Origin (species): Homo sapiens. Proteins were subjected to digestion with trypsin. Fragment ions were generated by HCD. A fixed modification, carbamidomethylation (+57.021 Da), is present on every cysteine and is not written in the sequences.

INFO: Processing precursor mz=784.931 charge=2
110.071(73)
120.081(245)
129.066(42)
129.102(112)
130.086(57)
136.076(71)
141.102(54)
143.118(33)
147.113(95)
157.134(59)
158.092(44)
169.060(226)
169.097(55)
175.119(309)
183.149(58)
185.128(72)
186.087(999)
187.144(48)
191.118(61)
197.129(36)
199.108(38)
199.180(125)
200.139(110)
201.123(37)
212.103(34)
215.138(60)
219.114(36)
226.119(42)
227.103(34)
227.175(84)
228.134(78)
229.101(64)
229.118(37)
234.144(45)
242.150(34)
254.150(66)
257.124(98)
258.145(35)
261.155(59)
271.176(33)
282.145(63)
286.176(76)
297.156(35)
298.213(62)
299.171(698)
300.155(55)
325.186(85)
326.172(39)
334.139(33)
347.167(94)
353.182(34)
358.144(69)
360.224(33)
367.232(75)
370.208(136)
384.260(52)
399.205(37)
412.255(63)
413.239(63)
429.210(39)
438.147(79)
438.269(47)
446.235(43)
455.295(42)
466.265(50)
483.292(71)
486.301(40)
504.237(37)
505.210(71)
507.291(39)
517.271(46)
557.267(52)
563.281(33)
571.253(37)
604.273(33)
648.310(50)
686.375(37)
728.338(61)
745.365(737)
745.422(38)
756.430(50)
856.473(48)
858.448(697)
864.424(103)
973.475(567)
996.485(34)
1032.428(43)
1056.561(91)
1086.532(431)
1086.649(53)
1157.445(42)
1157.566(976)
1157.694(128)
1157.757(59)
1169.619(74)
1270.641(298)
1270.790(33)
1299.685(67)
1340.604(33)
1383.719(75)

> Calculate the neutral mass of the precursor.
Computed: 1567.847 Da. Method: (m/z − 1.00728) × 2.

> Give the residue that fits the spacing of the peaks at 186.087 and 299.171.
Subtraction gives 113.084, which matches the residue mass of leucine or isoleucine (L/I) (113.084).

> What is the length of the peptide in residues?
15 amino acid residues.

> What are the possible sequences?
GQLIALDLPMAVGDR
Match probability: 99%

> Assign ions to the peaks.
157.134  int. IA-28
158.092  a2
169.060  b2-17
175.119  y1
185.128  int. IA
186.087  b2
199.180  int. LI-28
201.123  int. LD-28
227.175  int. LI
228.134  int. AVG
229.101  int. PM
229.118  int. LD
242.150  int. QL
271.176  a3
282.145  b3-17
298.213  int. LIA
299.171  b3
300.155  int. ALD
326.172  int. DLP
347.167  y3
384.260  a4
399.205  int. PMAV
412.255  b4
413.239  int. IALD
429.210  y4-17
446.235  y4
455.295  a5
466.265  b5-17
483.292  b5
517.271  y5
571.253  int. PMAVGD
648.310  y6
728.338  y7-17
745.365  y7
858.448  y8
973.475  y9

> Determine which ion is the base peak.
Identity of m/z 186.087: b2 - the first 2 residues (GQ), charge 1+.

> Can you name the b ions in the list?
b2, b3, b4 and b5.

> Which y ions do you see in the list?
y1, y3, y4, y5, y6, y7, y8 and y9.

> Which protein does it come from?
Sodium channel protein type 7 subunit alpha (SCN7A, Q01118), residues 1557 to 1571.